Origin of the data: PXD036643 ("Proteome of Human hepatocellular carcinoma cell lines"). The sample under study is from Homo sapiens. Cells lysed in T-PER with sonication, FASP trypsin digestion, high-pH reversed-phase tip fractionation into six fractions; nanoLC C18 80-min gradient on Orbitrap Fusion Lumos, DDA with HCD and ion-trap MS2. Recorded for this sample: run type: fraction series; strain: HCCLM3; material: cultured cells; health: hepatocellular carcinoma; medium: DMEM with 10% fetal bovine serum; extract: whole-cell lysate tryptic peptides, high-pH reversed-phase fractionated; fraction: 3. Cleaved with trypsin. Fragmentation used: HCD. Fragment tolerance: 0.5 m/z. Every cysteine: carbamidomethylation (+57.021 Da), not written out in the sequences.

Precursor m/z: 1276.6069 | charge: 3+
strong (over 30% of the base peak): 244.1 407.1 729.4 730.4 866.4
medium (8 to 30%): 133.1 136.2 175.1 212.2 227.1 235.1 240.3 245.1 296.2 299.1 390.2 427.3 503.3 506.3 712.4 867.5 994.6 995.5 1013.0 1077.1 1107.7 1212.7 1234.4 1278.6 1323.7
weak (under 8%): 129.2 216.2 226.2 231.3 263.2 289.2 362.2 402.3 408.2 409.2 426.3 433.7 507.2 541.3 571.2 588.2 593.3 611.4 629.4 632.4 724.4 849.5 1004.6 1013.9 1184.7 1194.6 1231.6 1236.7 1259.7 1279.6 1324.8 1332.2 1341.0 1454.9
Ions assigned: 175.1 is y1 +R, 289.2 is y2 +N, 402.3 is y3 +I, 503.3 is y4 +T, 632.4 is y5 +E, 729.4 is y6 +P, 866.4 is y7 +H, 433.7 is y7++, 1107.7 is y9 +IK, 1236.7 is y10 +E, 1323.7 is y11 +S, 1454.9 is y12 +M, 1013.0 is y17++, 1077.1 is y18++ +K, 1234.4 is y21++ +GQE, 244.1 is b2 +DQ, 407.1 is b3 +Y, 506.3 is b4 +V, 712.4 is y6-NH3, 849.5 is y7-NH3, 1332.2 is y23-H2O++, 226.2 is b2-H2O, 227.1 is b2-NH3, 390.2 is b3-NH3, 1231.6 is b11-NH3, 216.2 is a2, 994.6 is y8 or b18++, 136.2 is imm. Y, 408.2 is b3 isotope, 730.4 is y6 isotope, 867.5 is y7 isotope, 1324.8 is y11 isotope
Interpretation: DQYVNPNSQTTLGQEKPSEQEMSEIKHPETINR - very strong, 99%
Monoisotopic mass: 3826.8068 Da
Precursor mass error: -2.1 ppm
Backbone bonds with an ion: 17 of 32
Organism: Homo sapiens
Neutral mass: 3826.799 Da